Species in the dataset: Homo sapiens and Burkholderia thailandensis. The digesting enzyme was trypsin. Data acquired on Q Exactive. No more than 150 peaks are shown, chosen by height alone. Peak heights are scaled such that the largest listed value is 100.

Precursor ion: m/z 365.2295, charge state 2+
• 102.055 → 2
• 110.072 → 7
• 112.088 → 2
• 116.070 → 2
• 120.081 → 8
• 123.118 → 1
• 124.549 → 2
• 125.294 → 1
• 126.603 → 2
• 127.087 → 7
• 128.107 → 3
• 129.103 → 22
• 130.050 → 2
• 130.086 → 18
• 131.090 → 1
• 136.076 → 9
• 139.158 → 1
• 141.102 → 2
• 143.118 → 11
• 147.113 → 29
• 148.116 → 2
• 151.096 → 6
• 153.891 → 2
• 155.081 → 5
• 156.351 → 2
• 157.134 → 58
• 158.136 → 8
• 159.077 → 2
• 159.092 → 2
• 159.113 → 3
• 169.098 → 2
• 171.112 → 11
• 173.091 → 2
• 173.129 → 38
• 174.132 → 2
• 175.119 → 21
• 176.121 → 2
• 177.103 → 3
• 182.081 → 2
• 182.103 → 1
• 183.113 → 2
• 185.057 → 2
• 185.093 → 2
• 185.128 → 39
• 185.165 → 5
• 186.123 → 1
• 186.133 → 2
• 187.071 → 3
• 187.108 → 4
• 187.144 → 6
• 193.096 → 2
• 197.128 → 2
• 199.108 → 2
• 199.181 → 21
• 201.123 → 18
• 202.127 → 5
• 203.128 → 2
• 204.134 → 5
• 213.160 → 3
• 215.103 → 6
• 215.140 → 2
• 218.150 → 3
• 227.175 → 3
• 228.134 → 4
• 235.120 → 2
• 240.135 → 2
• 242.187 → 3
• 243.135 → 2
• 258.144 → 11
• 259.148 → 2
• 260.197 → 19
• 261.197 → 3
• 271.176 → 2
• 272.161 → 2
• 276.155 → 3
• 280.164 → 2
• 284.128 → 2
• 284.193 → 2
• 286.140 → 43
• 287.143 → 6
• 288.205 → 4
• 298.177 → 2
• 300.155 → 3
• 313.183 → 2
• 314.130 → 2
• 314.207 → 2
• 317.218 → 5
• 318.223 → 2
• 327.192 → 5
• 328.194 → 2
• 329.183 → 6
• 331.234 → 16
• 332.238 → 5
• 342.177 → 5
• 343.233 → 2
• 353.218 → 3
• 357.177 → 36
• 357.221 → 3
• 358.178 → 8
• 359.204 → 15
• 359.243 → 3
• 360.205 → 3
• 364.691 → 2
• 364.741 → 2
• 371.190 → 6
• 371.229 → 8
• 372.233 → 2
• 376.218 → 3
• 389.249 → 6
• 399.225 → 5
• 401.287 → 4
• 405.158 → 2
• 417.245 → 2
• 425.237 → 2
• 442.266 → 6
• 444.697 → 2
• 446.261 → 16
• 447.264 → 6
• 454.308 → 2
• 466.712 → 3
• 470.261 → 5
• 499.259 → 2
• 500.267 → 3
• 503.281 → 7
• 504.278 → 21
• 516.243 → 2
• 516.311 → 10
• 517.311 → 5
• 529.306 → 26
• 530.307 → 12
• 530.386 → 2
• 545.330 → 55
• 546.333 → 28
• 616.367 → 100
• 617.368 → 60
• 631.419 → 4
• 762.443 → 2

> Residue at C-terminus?
Lysine, i.e. K.

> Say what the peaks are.
147.113 -> y(1); 260.197 -> y(2); 331.234 -> y(3); 446.261 -> y(4); 545.330 -> y(5); 616.367 -> y(6); 185.128 -> b(2); 399.225 -> b(4); 470.261 -> b(5); 129.103 -> y(1)-18; 130.086 -> y(1)-17; 242.187 -> y(2)-18; 314.207 -> y(3)-17; 157.134 -> a(2); 371.229 -> a(4); 442.266 -> a(5); 286.140 -> internal AVD; 300.155 -> internal DAI; 357.177 -> internal AVDA; 131.090 -> y(1)-17 iso1; 148.116 -> y(1) iso1; 158.136 -> a(2) iso1; 186.133 -> b(2) iso1; 287.143 -> internal AVD iso1; 332.238 -> y(3) iso1; 358.178 -> internal AVDA iso1; 372.233 -> a(4) iso1; 447.264 -> y(4) iso1; 546.333 -> y(5) iso1; 617.368 -> y(6) iso1

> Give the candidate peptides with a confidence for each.
IAVDAIK (firm, 99%)

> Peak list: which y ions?
y1, y2, y3, y4, y5 and y6.